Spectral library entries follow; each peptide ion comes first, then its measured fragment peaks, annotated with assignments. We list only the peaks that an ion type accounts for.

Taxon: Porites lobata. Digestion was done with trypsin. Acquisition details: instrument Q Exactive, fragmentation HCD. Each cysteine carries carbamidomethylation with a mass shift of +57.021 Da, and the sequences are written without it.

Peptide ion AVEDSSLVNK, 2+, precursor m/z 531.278
<peaks>
84.045/4 [immonium E-H2O]
84.081/5 [immonium K-NH3]
86.097/20 [immonium L/I]
102.055/4 [immonium E]
129.102/13 [y1-H2O]
130.086/5 [y1-NH3]
143.118/100 [a2]
147.113/12 [y1]
171.113/41 [b2]
173.128/3 [int. SL-CO]
201.123/5 [int. SL]
214.118/7 [int. VN]
229.118/3 [int. VE]
244.129/5 [y2-NH3]
261.156/20 [y2]
360.223/11 [y3]
647.372/6 [y6]
762.398/11 [y7]
873.431/5 [y8-H2O]
891.441/21 [y8]
</peaks>
Conf.: 0.99

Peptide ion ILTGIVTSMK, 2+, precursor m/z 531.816
<peaks>
74.061/3 [immonium T]
84.081/3 [immonium K-NH3]
86.097/100 [immonium L/I]
104.053/3 [immonium M]
129.102/6 [y1-H2O]
130.086/3 [y1-NH3]
147.113/8 [y1]
159.076/2 [int. TG]
173.128/3 [int. VT-CO]
183.113/2 [int. VT-H2O]
185.165/8 [int. IV-CO]
187.144/2 [int. LT-CO]
189.087/2 [int. TS]
199.180/48 [a2]
201.123/3 [int. VT]
213.160/5 [int. IV]
215.139/3 [int. LT]
227.175/20 [b2]
270.181/2 [int. GIV]
272.160/3 [int. LTG]
278.153/2 [y2]
328.223/2 [b3]
365.185/5 [y3]
409.726/2 [y8-H2O^2]
466.233/7 [y4]
466.268/6 [y9-H2O^2]
522.809/3 [parent-H2O^2]
565.301/8 [y5]
678.384/2 [y6]
735.407/7 [y7]
818.443/2 [y8-H2O]
836.454/27 [y8]
931.528/1 [y9-H2O]
949.538/4 [y9]
</peaks>
Conf.: 0.99

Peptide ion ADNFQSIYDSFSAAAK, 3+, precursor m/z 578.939
<peaks>
120.081/57 [immonium F]
129.102/13 [y1-H2O]
130.086/7 [y1-NH3]
136.076/100 [immonium Y]
147.113/12 [y1]
159.076/8 [a2]
187.071/8 [b2]
201.123/22 [y2-NH3]
207.113/9 [int. SF-CO]
218.150/12 [y2]
230.113/6 [int. SAA]
234.124/10 [int. NF-CO]
235.108/7 [int. SF]
251.102/7 [int. YD-CO]
262.118/6 [int. NF]
276.134/6 [int. FQ]
279.098/17 [int. YD]
289.187/13 [y3]
301.114/11 [b3]
360.224/11 [y4]
420.188/6 [a4]
447.256/28 [y5]
448.183/9 [b4]
559.215/6 [b5-NH3]
576.243/5 [b5]
594.325/18 [y6]
645.262/9 [b6-H2O]
646.246/9 [b6-NH3]
663.274/6 [b6]
681.356/31 [y7]
778.374/7 [y8-H2O]
796.383/33 [y8]
941.437/6 [y9-H2O]
959.446/32 [y9]
</peaks>
Conf.: 0.99

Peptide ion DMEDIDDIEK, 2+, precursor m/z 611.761
<peaks>
86.097/17 [immonium L/I]
88.040/5 [a1]
102.055/5 [immonium E]
104.053/8 [immonium M]
129.102/4 [y1-H2O]
130.086/3 [y1-NH3]
147.113/9 [y1]
201.123/6 [int. DI-CO]
219.080/100 [a2]
227.066/2 [int. ED-H2O]
229.064/5 [b2-H2O]
229.118/4 [int. DI]
233.095/2 [int. ME-CO]
245.077/3 [int. ED]
247.075/27 [b2]
258.145/7 [y2-H2O]
261.090/2 [int. ME]
276.155/10 [y2]
344.145/6 [int. DID]
376.117/4 [b3]
389.239/8 [y3]
459.172/8 [int. DIDD]
473.187/3 [int. EDID]
491.144/4 [b4]
504.266/9 [y4]
619.293/17 [y5]
732.377/14 [y6]
847.404/21 [y7]
958.436/8 [y8-H2O]
976.445/22 [y8]
</peaks>
Conf.: 0.99

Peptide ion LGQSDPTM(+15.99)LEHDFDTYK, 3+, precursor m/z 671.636
<peaks>
143.118/24 [a2]
147.113/45 [y1]
171.113/56 [b2]
299.171/15 [b3]
310.176/23 [y2]
411.223/32 [y3]
461.167/14 [int. DPTM(+15.99)]
673.319/13 [y5]
708.312/18 [y11^2]
724.837/41 [y12-CH4SO^2]
747.832/16 [y12-H2O^2]
756.837/100 [y12^2]
788.346/17 [y6]
814.348/16 [y13^2]
825.866/15 [y14-CH4SO^2]
857.866/26 [y14^2]
925.404/24 [y7]
1054.451/13 [y8]
1167.533/20 [y9]
</peaks>
Conf.: 0.99